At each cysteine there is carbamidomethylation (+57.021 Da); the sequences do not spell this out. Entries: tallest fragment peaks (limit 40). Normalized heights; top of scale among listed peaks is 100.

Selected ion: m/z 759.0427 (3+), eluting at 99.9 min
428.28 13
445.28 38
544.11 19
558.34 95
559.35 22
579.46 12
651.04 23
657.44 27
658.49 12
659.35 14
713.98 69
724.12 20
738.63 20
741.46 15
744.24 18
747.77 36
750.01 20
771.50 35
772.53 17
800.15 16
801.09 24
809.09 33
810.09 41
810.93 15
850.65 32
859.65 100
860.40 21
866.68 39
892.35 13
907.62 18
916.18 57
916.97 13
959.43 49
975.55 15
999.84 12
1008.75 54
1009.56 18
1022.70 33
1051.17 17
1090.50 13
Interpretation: VCNAVDPSKDVDGFNVINVGR
Confidence: 0.99
Runners-up: none close
PTMs: only the fixed ones; Elemental formula: C96H155N29O33S; Mass error: -0.0 ppm; Share of listed intensity explained: 65%; Bond coverage: 11 of 20; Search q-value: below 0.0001; From protein: methenyltetrahydrofolate cyclohydrolase (A0A8W8IQG9); Protein's organism: Magallana gigas; Neutral mass: 2274.106 Da
Ion assignments: {"428.28": "y4-17 or b4-17", "445.28": "y4", "558.34": "y5", "559.35": "y5 13C", "651.04": "b12(2+)", "657.44": "y6", "658.49": "y6 13C", "659.35": "b6", "771.50": "y7", "772.53": "y7 13C", "801.09": "b15-18(2+)", "809.09": "y15(2+)", "810.09": "b15(2+)", "850.65": "b16-18(2+)", "859.65": "b16(2+)", "866.68": "y16(2+)", "916.18": "y17(2+) or b17(2+)", "975.55": "y9", "1008.75": "y19(2+)", "1022.70": "b19(2+)", "1051.17": "b20(2+)", "1090.50": "y10"}

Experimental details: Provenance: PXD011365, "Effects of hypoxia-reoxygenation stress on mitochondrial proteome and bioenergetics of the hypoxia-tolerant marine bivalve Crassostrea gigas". This sample is of Magallana gigas origin. Recorded for this sample: material: gill mitochondria; extract: phosphoprotein-enriched mitochondrial proteins. Peptides were produced with trypsin as the protease. For these spectra the fragmentation method was CID. Low-resolution MS/MS; allow 0.5 m/z on fragment masses.